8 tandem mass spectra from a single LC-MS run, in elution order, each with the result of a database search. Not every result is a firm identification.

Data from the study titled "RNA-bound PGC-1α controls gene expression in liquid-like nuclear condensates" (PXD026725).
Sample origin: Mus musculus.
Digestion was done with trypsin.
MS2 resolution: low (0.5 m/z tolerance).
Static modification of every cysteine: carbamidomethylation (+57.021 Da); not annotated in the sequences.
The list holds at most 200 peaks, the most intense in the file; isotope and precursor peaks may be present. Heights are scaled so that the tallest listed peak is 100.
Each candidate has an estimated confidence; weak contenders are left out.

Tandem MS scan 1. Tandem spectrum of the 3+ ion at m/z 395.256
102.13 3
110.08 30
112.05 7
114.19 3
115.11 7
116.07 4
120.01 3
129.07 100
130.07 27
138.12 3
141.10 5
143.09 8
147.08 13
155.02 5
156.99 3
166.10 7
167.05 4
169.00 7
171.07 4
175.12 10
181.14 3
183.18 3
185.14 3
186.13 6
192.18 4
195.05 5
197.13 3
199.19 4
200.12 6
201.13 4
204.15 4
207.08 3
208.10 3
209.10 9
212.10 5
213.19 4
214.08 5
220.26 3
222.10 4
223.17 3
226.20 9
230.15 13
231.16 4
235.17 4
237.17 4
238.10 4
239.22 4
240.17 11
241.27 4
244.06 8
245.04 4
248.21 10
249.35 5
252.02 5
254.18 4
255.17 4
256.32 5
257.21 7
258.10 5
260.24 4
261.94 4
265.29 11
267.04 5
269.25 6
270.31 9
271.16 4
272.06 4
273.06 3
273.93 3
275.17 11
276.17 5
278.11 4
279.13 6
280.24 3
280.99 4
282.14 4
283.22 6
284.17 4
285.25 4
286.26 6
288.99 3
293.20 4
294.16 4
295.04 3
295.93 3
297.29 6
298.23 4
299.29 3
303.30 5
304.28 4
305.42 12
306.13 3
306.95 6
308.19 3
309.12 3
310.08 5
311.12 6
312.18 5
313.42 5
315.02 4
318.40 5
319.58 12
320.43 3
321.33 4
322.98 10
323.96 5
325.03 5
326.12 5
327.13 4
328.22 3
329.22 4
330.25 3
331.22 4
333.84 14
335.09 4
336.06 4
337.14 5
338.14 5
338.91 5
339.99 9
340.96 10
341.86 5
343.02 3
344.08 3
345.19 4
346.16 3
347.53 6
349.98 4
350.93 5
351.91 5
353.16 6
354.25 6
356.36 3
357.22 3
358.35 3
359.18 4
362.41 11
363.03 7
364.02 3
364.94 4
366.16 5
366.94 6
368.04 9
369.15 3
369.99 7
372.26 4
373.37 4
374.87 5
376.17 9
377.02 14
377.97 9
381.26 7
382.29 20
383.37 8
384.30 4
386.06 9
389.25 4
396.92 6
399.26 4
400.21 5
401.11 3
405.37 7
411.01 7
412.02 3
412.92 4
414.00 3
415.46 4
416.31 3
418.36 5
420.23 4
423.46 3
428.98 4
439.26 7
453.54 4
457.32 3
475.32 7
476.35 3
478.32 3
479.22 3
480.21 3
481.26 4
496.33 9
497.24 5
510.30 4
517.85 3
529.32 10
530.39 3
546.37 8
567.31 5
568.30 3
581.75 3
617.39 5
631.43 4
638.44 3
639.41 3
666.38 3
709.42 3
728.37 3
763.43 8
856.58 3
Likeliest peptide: AKKPAAAAVTKK
Match probability: 98%
What each peak is: 147.08 y1+, 275.17 y2+, 376.17 y3+, 546.37 y5+, 200.12 b2+, 496.33 b5+, 319.58 b7++, 709.42 b8+, 270.31 b9+++, 129.07 y1-H2O+, 529.32 y5-NH3+, 530.39 y5-NH3+ isotope

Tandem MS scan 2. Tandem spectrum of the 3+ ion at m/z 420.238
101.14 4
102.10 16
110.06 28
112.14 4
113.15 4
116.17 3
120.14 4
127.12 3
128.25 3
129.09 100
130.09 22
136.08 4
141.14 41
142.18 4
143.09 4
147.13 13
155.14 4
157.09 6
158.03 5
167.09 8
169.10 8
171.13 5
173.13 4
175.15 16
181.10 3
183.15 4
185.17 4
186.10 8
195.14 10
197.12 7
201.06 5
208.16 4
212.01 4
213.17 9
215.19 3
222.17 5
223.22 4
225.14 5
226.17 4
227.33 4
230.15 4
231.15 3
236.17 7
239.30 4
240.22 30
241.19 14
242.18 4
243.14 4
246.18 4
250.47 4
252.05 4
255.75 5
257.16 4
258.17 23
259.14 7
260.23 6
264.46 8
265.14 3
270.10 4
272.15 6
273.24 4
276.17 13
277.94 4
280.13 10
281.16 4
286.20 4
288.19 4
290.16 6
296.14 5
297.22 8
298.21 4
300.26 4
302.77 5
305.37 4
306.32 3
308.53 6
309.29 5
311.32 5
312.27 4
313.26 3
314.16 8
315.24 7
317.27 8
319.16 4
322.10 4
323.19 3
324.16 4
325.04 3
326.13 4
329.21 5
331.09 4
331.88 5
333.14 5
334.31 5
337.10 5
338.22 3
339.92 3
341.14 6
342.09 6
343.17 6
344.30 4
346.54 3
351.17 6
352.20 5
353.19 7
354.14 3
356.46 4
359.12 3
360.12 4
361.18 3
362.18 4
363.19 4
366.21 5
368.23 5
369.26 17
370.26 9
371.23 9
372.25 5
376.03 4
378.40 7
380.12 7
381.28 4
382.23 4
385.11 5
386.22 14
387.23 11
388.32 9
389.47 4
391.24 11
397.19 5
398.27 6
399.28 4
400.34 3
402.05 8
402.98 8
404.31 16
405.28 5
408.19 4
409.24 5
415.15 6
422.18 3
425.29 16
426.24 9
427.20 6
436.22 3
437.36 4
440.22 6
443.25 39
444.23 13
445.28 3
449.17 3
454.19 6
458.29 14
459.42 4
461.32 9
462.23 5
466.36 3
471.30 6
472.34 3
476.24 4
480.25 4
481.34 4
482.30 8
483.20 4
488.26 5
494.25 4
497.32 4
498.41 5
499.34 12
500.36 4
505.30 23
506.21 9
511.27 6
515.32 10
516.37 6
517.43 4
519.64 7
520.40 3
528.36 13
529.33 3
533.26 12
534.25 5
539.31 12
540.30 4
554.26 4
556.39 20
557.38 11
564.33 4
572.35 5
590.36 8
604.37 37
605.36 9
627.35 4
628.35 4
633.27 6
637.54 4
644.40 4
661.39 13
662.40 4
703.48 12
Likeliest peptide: KEQLGAVKEEK
Match probability: 98%
What each peak is: 147.13 y1+, 276.17 y2+, 533.26 y4+, 703.48 y6+, 258.17 b2+, 386.22 b3+, 499.34 b4+, 556.39 b5+, 627.35 b6+, 314.16 b6++, 129.09 y1-H2O+, 515.32 y4-H2O+, 240.22 b2-H2O+, 500.36 b4+ isotope, 534.25 y4+ isotope

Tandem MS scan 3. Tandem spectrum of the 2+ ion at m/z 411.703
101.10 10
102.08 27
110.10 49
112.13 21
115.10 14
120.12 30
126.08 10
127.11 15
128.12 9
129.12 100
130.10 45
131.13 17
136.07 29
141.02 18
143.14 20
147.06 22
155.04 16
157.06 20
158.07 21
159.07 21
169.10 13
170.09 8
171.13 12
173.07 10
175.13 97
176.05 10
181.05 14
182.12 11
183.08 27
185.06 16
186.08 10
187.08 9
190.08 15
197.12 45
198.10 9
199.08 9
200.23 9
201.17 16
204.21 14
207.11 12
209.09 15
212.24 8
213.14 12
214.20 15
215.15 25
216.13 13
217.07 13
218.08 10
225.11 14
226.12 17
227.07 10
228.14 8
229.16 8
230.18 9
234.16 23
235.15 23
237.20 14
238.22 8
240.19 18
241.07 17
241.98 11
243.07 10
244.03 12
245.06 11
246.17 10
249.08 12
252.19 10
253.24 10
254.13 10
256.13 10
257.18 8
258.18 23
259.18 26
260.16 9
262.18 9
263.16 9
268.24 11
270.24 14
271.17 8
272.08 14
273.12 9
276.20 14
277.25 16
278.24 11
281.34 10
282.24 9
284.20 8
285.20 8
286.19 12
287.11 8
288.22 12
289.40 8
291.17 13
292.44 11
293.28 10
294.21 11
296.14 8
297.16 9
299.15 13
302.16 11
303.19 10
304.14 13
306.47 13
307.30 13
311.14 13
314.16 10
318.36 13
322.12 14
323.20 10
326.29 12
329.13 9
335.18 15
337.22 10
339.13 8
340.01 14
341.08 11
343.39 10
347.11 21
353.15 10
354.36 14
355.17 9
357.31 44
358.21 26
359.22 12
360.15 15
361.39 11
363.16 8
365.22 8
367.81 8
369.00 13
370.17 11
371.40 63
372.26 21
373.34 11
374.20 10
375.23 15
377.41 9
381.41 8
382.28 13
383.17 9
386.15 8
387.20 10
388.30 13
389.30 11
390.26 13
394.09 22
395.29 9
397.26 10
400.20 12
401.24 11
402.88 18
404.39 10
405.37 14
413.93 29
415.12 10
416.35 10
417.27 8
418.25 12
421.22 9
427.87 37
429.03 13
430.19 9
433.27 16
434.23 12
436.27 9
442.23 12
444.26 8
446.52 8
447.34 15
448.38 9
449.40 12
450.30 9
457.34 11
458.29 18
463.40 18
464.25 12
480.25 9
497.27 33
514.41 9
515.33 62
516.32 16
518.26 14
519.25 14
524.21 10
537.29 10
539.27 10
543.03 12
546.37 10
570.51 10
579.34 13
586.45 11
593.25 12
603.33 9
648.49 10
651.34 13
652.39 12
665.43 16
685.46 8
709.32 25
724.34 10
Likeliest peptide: unknown

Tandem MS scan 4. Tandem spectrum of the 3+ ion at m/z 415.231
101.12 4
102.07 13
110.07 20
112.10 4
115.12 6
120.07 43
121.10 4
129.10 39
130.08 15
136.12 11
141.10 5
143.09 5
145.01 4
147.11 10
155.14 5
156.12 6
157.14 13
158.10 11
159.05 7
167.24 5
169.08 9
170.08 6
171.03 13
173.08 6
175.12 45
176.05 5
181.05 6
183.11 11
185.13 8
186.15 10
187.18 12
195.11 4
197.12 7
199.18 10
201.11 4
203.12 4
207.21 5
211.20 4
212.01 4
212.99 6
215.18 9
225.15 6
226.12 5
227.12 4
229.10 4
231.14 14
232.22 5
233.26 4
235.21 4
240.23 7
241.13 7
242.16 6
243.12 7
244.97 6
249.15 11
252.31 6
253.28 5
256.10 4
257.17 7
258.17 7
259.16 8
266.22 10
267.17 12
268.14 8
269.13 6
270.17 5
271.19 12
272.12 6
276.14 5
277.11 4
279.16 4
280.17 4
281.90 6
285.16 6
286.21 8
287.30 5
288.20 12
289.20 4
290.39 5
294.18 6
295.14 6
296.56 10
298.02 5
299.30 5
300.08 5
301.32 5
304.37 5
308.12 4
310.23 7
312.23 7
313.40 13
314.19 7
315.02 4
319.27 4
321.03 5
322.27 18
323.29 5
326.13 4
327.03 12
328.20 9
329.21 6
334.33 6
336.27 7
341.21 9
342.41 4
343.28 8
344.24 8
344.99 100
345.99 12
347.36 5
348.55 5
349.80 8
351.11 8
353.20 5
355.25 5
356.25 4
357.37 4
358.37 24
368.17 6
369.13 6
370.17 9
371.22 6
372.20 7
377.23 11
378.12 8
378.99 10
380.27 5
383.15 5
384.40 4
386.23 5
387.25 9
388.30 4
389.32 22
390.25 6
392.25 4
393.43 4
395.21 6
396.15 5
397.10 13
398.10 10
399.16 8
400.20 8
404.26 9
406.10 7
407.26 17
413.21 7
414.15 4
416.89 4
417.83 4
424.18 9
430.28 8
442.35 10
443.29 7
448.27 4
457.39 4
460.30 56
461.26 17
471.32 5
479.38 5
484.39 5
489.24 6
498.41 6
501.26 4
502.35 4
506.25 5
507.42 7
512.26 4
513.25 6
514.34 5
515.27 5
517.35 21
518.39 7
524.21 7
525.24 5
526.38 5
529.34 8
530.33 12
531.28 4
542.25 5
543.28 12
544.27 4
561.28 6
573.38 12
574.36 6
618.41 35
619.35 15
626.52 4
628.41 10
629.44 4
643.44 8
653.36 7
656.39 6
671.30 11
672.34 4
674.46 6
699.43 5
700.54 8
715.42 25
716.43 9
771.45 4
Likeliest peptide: KHEEFIATIR
Match probability: 99%
What each peak is: 175.12 y1+, 288.20 y2+, 389.32 y3+, 460.30 y4+, 573.38 y5+, 266.22 b2+, 395.21 b3+, 524.21 b4+, 671.30 b5+, 157.14 y1-H2O+, 249.15 b2-NH3+, 377.23 b3-H2O+, 110.07 imm. H, 120.07 imm. F, 390.25 y3+ isotope, 461.26 y4+ isotope, 672.34 b5+ isotope

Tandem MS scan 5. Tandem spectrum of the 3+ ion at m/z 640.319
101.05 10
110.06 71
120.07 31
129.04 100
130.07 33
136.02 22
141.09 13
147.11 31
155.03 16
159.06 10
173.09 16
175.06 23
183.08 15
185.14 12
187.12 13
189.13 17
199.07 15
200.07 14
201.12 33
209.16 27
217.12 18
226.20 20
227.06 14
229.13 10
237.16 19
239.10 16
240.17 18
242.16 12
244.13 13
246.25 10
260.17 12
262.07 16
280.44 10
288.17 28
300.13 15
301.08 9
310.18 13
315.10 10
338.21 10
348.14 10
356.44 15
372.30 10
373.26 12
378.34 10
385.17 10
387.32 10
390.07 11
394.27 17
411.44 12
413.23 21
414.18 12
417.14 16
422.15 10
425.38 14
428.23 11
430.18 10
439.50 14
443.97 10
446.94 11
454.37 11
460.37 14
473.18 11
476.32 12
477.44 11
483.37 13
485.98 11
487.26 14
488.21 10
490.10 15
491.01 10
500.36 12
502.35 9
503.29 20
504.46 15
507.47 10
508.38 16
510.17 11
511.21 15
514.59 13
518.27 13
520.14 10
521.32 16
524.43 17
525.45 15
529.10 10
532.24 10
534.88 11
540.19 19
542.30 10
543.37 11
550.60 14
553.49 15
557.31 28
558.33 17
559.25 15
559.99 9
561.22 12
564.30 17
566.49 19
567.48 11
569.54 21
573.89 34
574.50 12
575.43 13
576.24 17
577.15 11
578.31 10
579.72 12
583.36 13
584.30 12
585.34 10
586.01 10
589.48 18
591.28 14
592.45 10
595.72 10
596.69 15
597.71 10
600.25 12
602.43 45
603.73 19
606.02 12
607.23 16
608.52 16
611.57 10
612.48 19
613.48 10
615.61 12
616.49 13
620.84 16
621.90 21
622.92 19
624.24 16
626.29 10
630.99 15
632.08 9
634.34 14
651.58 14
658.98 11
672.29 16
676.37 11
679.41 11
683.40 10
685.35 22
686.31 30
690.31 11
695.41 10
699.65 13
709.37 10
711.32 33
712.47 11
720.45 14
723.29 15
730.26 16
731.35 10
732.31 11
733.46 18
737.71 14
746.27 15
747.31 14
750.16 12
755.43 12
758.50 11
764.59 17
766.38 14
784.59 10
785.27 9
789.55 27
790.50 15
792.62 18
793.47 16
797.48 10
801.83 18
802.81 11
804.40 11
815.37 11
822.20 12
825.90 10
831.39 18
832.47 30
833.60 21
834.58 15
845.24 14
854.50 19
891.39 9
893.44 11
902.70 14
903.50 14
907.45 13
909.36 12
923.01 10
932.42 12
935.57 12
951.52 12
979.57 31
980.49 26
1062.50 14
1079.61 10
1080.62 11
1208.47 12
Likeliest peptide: no confident match

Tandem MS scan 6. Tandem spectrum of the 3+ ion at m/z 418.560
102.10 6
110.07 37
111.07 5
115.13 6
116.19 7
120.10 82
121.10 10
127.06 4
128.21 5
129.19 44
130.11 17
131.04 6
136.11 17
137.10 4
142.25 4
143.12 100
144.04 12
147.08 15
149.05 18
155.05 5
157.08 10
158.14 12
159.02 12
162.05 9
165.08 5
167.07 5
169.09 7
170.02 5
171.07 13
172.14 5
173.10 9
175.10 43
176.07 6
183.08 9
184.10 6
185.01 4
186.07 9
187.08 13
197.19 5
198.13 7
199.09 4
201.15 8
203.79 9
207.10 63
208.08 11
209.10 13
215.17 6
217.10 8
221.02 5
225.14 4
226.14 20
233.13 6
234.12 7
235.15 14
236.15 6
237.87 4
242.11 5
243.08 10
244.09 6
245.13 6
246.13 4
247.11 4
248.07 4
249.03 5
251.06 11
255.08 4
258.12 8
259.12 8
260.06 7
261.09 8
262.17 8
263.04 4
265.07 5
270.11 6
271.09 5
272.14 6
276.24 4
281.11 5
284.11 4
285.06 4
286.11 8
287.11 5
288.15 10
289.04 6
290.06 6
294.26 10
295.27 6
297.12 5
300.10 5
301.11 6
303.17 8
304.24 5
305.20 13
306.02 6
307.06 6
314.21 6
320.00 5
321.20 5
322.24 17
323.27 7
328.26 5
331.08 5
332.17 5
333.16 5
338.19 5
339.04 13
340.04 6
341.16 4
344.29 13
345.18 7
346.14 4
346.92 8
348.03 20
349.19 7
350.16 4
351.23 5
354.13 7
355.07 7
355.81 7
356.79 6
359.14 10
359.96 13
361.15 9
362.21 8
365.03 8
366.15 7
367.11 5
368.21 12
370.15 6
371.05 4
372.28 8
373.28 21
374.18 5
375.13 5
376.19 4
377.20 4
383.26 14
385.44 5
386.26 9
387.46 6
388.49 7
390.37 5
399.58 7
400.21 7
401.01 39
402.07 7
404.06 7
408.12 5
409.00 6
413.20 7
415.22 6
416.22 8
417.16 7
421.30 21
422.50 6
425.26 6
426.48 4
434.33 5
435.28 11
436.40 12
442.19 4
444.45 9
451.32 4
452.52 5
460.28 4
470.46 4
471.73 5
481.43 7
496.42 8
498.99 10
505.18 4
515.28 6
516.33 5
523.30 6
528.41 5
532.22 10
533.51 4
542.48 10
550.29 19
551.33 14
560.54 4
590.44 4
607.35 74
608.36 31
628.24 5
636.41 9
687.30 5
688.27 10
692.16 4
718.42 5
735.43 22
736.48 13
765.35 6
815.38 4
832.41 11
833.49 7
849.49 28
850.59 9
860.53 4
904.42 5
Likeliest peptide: no confident match

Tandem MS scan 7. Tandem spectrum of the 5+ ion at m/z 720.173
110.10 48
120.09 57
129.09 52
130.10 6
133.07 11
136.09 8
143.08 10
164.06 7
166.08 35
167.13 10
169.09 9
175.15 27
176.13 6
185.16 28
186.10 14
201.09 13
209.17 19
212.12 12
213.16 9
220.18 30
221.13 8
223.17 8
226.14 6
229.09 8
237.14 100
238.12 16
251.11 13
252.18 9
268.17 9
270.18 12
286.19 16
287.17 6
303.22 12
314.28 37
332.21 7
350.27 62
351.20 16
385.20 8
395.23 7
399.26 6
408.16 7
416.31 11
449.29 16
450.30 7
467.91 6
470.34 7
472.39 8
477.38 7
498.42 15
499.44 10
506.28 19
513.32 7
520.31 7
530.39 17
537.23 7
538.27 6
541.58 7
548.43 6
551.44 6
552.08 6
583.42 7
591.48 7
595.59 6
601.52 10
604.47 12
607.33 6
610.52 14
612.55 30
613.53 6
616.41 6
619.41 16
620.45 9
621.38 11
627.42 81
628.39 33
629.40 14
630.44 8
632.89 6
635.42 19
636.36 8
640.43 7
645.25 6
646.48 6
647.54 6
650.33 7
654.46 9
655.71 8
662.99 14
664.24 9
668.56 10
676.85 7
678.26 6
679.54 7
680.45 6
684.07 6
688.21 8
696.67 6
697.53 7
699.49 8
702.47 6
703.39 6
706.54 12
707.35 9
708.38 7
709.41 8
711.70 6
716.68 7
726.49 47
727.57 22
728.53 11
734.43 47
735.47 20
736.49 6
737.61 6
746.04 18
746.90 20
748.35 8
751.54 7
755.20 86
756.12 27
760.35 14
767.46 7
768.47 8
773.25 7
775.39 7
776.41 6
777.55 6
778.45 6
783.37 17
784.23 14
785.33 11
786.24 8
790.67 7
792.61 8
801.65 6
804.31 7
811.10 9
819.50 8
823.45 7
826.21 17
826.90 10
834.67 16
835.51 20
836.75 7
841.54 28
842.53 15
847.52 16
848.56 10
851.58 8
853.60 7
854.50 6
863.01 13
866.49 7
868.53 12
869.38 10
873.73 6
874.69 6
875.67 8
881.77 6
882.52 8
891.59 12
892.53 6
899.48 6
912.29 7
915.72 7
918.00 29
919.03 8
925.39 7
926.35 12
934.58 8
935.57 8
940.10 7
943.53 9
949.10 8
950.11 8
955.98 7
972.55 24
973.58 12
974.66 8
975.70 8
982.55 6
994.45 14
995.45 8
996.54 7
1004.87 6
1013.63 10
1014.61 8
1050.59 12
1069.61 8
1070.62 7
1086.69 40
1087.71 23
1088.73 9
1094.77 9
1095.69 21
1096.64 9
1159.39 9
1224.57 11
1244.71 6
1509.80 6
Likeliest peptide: not identified

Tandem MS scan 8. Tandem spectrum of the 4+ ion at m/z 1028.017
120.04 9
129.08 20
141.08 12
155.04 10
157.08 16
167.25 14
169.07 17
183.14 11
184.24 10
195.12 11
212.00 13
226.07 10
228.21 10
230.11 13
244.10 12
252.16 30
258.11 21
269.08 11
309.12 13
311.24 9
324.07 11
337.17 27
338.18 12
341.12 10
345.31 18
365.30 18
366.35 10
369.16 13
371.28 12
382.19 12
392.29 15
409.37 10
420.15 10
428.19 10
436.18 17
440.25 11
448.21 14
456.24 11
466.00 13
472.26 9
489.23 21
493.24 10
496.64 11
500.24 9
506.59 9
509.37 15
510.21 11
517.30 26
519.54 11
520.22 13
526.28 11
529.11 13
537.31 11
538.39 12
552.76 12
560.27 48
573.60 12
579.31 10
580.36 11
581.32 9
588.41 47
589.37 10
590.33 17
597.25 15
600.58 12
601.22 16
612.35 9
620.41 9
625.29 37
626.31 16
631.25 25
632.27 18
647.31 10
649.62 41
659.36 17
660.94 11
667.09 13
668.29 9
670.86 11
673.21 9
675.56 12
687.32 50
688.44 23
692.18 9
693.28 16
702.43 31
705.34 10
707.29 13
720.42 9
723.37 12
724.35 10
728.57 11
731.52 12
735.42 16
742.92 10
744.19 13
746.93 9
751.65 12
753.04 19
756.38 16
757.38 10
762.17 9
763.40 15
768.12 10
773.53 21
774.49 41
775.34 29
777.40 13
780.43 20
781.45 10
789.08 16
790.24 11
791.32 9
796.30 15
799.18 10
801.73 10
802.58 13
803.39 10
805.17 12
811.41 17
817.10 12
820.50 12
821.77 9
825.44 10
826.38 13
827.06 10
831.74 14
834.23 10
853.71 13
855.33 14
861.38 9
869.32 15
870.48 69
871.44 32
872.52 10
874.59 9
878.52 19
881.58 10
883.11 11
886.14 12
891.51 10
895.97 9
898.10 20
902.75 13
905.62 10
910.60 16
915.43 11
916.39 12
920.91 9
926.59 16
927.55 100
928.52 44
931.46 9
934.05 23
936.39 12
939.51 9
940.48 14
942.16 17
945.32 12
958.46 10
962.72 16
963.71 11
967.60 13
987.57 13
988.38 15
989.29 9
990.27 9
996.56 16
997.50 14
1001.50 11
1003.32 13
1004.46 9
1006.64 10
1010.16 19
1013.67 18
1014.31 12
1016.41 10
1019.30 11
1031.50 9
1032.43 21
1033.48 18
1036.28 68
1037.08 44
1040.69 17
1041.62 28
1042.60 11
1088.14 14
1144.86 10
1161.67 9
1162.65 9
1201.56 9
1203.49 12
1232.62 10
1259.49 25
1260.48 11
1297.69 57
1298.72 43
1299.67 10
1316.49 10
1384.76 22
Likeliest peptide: unidentified